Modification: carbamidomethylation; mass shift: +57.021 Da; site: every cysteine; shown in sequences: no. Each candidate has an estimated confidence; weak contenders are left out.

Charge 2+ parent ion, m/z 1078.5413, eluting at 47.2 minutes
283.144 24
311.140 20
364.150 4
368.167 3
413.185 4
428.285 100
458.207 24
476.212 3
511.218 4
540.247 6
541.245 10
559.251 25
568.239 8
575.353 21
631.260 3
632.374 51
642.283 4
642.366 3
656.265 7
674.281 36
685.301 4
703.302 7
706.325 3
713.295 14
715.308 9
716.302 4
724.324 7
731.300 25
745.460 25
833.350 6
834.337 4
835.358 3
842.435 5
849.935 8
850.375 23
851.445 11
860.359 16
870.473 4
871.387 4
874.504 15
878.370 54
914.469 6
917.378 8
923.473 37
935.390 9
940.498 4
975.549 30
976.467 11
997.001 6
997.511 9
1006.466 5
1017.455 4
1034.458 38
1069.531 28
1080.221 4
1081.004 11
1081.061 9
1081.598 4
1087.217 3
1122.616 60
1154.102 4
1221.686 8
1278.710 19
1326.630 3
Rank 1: YFFTDGFGVFTELGFPIAK [likely] or YFFTDGFGVFTEIGFPIAK [unlikely]
Observed mass: 2155.068 Da
Marked peaks, assuming the first:
283.144 24 a2
311.140 20 b2
364.150 4 internal FTD
368.167 3 unassigned
413.185 4 unassigned
428.285 100 y4
458.207 24 b3
476.212 3 unassigned
511.218 4 internal FFTD
540.247 6 unassigned
541.245 10 b4-H2O
559.251 25 b4
568.239 8 unassigned
575.353 21 y5
631.260 3 unassigned
632.374 51 y6
642.283 4 unassigned
642.366 3 unassigned
656.265 7 b5-H2O
674.281 36 b5
685.301 4 unassigned
703.302 7 a6
706.325 3 unassigned
713.295 14 b6-H2O
715.308 9 unassigned
716.302 4 unassigned
724.324 7 unassigned
731.300 25 b6
745.460 25 y7
833.350 6 unassigned
834.337 4 unassigned
835.358 3 unassigned
842.435 5 unassigned
849.935 8 y16 2+
850.375 23 a7
851.445 11 unassigned
860.359 16 b7-H2O
870.473 4 unassigned
871.387 4 unassigned
874.504 15 y8
878.370 54 b7
914.469 6 y17-H2O 2+
917.378 8 b8-H2O
923.473 37 y17 2+
935.390 9 b8
940.498 4 unassigned
975.549 30 y9
976.467 11 unassigned
997.001 6 y18 2+
997.511 9 y18 2+ iso1
1006.466 5 a9
1017.455 4 unassigned
1034.458 38 b9
1069.531 28 prec-H2O 2+
1080.221 4 unassigned
1081.004 11 unassigned
1081.061 9 unassigned
1081.598 4 unassigned
1087.217 3 unassigned
1122.616 60 y10
1154.102 4 unassigned
1221.686 8 y11
1278.710 19 y12
1326.630 3 unassigned

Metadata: The specimen is from Flavobacterium sp. F52. The sample: strain: DSM2064 (UW101); material: whole cells; medium: minimal A medium with glucose. Peptides were generated by digestion with trypsin. Measurements were performed with Orbitrap Fusion as the instrument.